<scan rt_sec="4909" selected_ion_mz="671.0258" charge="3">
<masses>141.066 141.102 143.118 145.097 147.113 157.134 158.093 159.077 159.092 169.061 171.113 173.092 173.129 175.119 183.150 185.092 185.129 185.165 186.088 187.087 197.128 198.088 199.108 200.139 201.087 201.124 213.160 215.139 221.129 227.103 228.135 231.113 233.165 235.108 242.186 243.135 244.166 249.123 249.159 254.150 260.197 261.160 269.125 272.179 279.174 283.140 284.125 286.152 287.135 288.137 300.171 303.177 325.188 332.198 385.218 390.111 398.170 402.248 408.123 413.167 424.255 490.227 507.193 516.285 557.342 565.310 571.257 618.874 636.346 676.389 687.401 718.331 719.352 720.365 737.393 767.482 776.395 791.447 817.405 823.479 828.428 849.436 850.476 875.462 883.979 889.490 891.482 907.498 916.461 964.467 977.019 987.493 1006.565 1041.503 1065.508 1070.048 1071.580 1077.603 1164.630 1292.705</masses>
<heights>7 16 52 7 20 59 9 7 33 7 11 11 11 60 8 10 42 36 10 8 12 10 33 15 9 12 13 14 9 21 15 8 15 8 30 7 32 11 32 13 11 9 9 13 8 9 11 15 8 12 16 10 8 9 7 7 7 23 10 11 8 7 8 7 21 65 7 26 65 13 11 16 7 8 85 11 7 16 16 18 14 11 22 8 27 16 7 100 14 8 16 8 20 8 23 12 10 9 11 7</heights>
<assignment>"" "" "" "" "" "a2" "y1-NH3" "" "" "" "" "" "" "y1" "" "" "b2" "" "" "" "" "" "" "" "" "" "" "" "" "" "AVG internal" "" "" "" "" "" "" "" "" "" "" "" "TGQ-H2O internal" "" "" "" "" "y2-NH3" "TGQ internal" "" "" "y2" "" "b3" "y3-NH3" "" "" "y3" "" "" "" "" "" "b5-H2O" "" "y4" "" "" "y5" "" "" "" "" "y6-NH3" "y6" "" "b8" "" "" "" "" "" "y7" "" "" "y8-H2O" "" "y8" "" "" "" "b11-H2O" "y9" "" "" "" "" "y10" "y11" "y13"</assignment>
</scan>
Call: AIFTTGQGASAVGLTAYVQR
Estimated confidence: near certain, 99%
Modifications: none; Error: +1.1 ppm; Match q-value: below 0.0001; Species: Homo sapiens; Measured neutral mass: 2010.056 Da; Residues the ladder does not order: A1-I2, T4-Q7

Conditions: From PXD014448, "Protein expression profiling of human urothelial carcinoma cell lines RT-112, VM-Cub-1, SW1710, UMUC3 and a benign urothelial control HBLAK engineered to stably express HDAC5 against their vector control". Sample: Homo sapiens. Recorded for this sample: strain: RT-112; material: cultured cells; genotype: empty vector control; health: urothelial carcinoma; medium: DMEM GlutaMAX with 10% fetal calf serum. Protease used: trypsin. The instrument in this experiment was Q Exactive; ions were fragmented by HCD.